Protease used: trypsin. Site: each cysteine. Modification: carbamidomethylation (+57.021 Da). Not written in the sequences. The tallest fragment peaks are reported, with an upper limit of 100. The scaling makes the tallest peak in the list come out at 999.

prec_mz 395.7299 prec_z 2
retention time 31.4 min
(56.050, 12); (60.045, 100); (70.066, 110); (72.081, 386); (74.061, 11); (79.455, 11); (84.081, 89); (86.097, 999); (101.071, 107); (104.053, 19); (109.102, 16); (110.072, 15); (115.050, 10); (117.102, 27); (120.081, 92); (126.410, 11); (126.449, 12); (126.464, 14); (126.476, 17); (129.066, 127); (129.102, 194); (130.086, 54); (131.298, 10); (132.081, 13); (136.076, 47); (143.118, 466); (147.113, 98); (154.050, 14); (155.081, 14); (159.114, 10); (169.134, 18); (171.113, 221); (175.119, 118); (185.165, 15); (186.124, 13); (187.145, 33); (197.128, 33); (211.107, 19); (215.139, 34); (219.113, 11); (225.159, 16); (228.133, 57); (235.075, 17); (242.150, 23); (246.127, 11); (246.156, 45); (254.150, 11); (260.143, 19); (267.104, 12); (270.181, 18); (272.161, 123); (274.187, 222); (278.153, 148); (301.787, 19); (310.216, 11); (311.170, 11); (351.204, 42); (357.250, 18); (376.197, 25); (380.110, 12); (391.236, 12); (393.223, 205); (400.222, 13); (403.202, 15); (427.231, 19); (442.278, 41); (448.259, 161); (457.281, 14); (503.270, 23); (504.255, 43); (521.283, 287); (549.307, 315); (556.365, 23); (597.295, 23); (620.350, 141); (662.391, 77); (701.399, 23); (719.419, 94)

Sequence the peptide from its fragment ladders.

With m/z 395.7299 and charge 2+, the precursor has a neutral mass of 789.445 Da.

y ions read from the C-terminal end; the starting point is water plus a proton (19.018):
y1 147.113: +128.095 = K
y2 278.153: +131.040 = M
y3 391.236: +113.083 = L/I
y4 448.259: +57.023 = G
y5 549.307: +101.048 = T
y6 662.391: +113.084 = L/I
y7 719.419: +57.028 = G
The gap from the last y ion to the whole peptide (MH+) is 71.03, which corresponds to A

b series, N-terminal residue first, counted from a proton (1.007):
b? 129.066: +128.059 = a gap that could be Q, or A + G
b? 242.150: +113.084 = L/I
b? 400.222: +158.072 = a gap that could be A + S, or G + T
Delta mass, final b ion to full peptide (MH+ minus water): 372.22 = a stretch that the mass alone does not identify

Peptide matched to the spectrum: AGLTGLMK, computed mass 789.442 Da. The ladders do not distinguish L from I.

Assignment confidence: almost certain, 99%
Fragment ions: 74.061 is imm(T) | 84.081 is imm(K-NH3) | 86.097 is imm(L/I) | 101.071 is a2 | 104.053 is imm(M) | 129.066 is b2 | 129.102 is y1-H2O | 130.086 is y1-NH3 | 147.113 is y1 | 242.150 is b3 | 254.150 is int GLT-H2O | 260.143 is y2-H2O | 272.161 is int GLT | 278.153 is y2 | 351.204 is y7-H2O^2 | 391.236 is y3 | 400.222 is b5 | 403.202 is int TGLM | 448.259 is y4 | 549.307 is y5 | 662.391 is y6 | 701.399 is y7-H2O | 719.419 is y7
Looks chimeric with: GLVQFAR (2+), giving 171.113 is b2 | 175.119 is y1 | 246.156 is y2 | 270.181 is b3 | 393.223 is y3 | 521.283 is y4 | 620.350 is y5